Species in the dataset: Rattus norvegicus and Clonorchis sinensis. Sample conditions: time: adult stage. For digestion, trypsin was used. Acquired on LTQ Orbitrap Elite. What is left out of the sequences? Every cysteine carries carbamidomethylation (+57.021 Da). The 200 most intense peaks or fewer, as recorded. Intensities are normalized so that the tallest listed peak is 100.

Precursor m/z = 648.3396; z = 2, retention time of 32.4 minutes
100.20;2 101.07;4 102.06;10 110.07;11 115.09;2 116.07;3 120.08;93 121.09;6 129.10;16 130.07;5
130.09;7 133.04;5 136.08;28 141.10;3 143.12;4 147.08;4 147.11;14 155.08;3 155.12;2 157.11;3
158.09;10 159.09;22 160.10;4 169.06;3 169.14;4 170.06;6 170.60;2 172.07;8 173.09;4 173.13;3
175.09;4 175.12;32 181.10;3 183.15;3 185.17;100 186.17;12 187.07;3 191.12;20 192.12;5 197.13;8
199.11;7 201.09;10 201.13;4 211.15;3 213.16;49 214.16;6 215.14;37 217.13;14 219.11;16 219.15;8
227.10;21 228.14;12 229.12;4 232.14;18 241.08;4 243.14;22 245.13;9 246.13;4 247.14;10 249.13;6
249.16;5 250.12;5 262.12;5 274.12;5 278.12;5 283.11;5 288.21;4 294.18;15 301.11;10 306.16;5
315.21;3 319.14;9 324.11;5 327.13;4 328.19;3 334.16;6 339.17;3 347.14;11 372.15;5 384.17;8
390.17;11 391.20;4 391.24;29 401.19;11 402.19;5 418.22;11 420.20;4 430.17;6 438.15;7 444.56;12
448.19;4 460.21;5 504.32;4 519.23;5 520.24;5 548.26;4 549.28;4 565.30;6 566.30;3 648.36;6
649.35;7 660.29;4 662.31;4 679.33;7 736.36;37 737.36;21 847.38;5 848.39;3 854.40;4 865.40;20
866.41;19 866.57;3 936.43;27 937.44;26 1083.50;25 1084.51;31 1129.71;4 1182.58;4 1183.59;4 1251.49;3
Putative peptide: IVFAEGNFWGR
Certainty: near certain, 99%
Other possibilities: nothing close
Modified residues: none | Monoisotopic mass: 1294.6459 Da | Precursor error: +14.5 ppm | Backbone bonds with an ion: 10 of 10 | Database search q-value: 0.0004 | Precursor neutral mass: 1294.665 Da
Fragment ions:
E immonium: 102.06
F immonium: 120.08
F immonium M+1: 121.09
y1-H2O: 157.11
y1-NH3: 158.09
W immonium: 159.09
W immonium M+1: 160.10
internal-EG-H2O: 169.06
internal-GN: 172.07
internal-AE-CO: 173.09
y1: 175.12
a2: 185.17
a2 M+1: 186.17
internal-EG: 187.07
internal-FA-CO: 191.12
internal-FA-CO M+1: 192.12
internal-AE: 201.09
b2: 213.16
b2 M+1: 214.16
internal-FA: 219.11
internal-VF-CO: 219.15
y2: 232.14
internal-VF: 247.14
internal-NF: 262.12
internal-EGN-H2O: 283.11
internal-EGN: 301.11
internal-GNF: 319.14
internal-FW: 334.16
internal-AEGN: 372.15
y3-NH3: 401.19
y3: 418.22
y8-NH3 2+: 460.21
y4-NH3: 548.26
y4: 565.30
y4 M+1: 566.30
y5-NH3: 662.31
y5: 679.33
y6: 736.36
y6 M+1: 737.36
y7-H2O: 847.38
y7-H2O M+1: 848.39
y7: 865.40
y7 M+1: 866.41
y8: 936.43
y8 M+1: 937.44
y9: 1083.50
y9 M+1: 1084.51
y10: 1182.58